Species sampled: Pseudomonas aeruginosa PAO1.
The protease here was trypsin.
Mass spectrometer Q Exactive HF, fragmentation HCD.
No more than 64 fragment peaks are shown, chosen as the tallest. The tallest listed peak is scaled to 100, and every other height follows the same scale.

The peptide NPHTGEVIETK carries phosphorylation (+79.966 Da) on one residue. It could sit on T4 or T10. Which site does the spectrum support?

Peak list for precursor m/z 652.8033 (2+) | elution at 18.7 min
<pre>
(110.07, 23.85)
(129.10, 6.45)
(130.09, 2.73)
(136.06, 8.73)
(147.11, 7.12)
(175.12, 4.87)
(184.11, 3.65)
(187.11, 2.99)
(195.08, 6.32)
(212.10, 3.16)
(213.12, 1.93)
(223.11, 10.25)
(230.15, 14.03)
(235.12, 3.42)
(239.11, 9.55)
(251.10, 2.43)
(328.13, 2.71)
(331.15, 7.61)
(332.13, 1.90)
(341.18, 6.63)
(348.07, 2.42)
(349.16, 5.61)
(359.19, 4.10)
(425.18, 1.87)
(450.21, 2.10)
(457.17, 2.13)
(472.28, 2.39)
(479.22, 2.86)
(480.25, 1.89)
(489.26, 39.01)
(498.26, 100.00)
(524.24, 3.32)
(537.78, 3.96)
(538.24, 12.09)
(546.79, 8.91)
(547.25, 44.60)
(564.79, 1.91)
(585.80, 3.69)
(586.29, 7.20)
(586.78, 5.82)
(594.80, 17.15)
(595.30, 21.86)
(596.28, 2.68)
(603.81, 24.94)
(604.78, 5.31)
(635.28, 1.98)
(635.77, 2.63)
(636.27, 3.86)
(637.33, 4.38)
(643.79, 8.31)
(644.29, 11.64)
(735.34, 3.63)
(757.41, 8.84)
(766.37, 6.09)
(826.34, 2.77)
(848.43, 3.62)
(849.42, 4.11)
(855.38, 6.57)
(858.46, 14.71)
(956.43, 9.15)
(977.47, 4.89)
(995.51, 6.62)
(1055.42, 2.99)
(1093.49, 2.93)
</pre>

Judged by b6 at 636.27, y7 at 855.38 and b9 at 977.47, the fit is to T10 and not to T4. The modification resides on T10; written in full, NPHTGEVIET(+79.97)K.

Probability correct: 99%
Explained peaks: 147.11: y1, 328.13: y2, 457.17: y3, 855.38: y7, 956.43: y8, 1093.49: y9, 547.25: y9²⁺, 212.10: b2, 349.16: b3, 450.21: b4, 636.27: b6, 735.34: b7, 848.43: b8, 977.47: b9, 129.10: y1-H2O, 130.09: y1-NH3, 230.15: y2-H3PO4, 359.19: y3-H3PO4, 472.28: y4-H3PO4, 757.41: y7-H3PO4, 858.46: y8-H3PO4, 995.51: y9-H3PO4, 498.26: y9-H3PO4²⁺, 538.24: y9-H2O²⁺, 546.79: y10-H3PO4²⁺, 195.08: b2-NH3, 331.15: b3-H2O, 332.13: b3-NH3, 184.11: a2, 603.81: parent-H3PO4²⁺, 643.79: parent-H2O²⁺, 644.29: parent-NH3²⁺, 235.12: internal PH, 239.11: internal HT, 425.18: internal HTGE, 110.07: immonium H